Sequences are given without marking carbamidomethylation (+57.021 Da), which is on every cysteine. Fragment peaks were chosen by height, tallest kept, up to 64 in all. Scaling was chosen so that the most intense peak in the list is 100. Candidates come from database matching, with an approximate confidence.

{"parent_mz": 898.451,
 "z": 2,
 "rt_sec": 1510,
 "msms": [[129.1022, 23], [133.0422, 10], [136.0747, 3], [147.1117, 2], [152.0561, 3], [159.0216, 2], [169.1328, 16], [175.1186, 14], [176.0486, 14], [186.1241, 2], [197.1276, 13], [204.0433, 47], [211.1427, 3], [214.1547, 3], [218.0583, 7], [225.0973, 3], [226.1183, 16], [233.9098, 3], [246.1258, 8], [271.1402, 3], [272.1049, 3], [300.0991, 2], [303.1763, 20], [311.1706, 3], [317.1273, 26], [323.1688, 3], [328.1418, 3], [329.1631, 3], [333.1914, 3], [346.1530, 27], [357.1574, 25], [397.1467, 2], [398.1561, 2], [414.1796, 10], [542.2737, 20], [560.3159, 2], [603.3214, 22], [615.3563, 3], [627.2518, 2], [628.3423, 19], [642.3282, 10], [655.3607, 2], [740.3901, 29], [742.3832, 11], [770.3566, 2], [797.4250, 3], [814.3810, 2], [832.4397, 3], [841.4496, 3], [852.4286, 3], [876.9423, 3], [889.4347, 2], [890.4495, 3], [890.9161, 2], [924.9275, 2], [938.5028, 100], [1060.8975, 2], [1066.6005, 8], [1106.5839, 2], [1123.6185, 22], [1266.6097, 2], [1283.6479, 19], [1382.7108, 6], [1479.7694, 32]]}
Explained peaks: [(175.1186, "y1"), (303.1763, "y2"), (628.3423, "y5"), (742.3832, "y6"), (841.4496, "y7"), (938.5028, "y8"), (1066.6005, "y9"), (1123.6185, "y10"), (1283.6479, "y11"), (642.3282, "y11²⁺"), (1382.7108, "y12"), (1479.7694, "y13"), (740.3901, "y13²⁺"), (204.0433, "b1"), (317.1273, "b2"), (414.1796, "b3"), (1106.5839, "y10-NH3"), (176.0486, "a1"), (169.1328, "PV-CO internal"), (186.1241, "GK internal"), (197.1276, "PV internal"), (211.1427, "LP internal"), (218.0583, "CG internal"), (311.1706, "PVN internal"), (346.1530, "CGK internal"), (357.1574, "PVC internal"), (542.2737, "PVCGK internal"), (133.0422, "imm C(cam)")]
First choice: (carb)-CLPVCGKPVNPVEQR - 99%
Mods: carbamylation on the N-terminus
Monoisotopic mass: 1794.8869 Da
Intensity explained: 78%
Taxon: Homo sapiens
Precursor neutral mass: 1794.887 Da
Residues whose order the peaks leave open: P11-E13

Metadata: Sample: Homo sapiens. Sample conditions: material: lung tissue; clinical group: lung squamous cell carcinoma tumor; method: label-free LC-MS/MS, Q Exactive, basic reversed-phase fractionation; fraction: bRPLC fraction 04. The digestion used trypsin. Which fragmentation method? HCD.